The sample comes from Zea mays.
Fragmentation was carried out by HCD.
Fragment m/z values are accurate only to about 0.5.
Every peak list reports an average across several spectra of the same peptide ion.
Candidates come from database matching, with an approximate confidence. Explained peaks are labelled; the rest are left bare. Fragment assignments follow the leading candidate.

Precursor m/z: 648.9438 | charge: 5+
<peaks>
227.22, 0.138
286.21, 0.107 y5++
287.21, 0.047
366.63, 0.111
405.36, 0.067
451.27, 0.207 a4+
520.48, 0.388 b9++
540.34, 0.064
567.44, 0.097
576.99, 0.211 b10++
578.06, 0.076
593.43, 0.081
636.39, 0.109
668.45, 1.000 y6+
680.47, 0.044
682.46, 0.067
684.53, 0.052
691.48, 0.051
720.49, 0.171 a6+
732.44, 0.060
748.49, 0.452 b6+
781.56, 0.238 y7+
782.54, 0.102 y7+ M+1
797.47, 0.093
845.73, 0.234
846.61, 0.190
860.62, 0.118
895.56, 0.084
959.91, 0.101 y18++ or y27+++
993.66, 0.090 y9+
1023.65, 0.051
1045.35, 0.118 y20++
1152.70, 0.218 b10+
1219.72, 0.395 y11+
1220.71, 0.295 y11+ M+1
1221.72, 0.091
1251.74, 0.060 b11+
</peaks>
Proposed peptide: YEADRLPPPLVADLNGDGKPEVLLPTHDAK (0.90)
Mods: none
Theoretical neutral mass: 3239.6826 Da
Share of listed intensity explained: 68%
Order not fixed by the main ion series: Y1-L6, A12-K19, P20-E21, V22-L23, T26-K30